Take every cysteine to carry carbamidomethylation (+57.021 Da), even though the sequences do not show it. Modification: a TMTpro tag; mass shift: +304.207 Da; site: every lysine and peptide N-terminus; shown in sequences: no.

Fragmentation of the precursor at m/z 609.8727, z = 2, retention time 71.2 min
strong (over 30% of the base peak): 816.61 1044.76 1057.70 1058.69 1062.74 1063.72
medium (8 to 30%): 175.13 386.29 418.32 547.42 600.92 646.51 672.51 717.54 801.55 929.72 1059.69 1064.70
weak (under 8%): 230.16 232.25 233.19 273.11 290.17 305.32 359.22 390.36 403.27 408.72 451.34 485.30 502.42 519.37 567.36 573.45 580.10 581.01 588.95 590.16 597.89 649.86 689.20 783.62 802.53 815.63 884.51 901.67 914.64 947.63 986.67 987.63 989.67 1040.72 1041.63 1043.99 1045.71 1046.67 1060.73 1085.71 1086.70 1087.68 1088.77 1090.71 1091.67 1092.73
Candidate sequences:
1. LEVAVLDR: confident
Modified residues: only the fixed ones
Theoretical neutral mass: 1217.7304 Da
Mass error: +0.3 ppm
Share of listed intensity explained: 47%
Bond coverage: 7 of 7
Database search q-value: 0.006
Protein match: Proteasome subunit alpha (prcA, A0A5P2CIK2)
Residues: 203-210
Organism: Streptomyces venezuelae
Neutral mass: 1217.731 Da
Assignments: y1 at 175.13, y2 at 290.17, y3-NH3 at 386.29, a1 at 390.36, y3 at 403.27, b1 at 418.32, y4 at 502.42, b2 at 547.42, y5 at 573.45, p-H2O++ at 600.92, b3 at 646.51, y6 at 672.51, b4 at 717.54, y7 at 801.55, y7 M+1 at 802.53, b5 at 816.61, b6 at 929.72, b7 at 1044.76, b7 M+1 at 1045.71

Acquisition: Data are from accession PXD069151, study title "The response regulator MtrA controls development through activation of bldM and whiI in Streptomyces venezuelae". Sample: Streptomyces venezuelae. The sample: strain: NRRL B-65442; material: mycelium from agar colonies; time: 5 days; mixed channels: wild type and mtrA deletion, each on MYM agar and R2YE agar; genome: NZ_CP018074.1. Proteins were cut into peptides with trypsin. The spectra come from Orbitrap Eclipse, and fragmentation was by CID. Expect fragment mass errors of up to 0.5 m/z.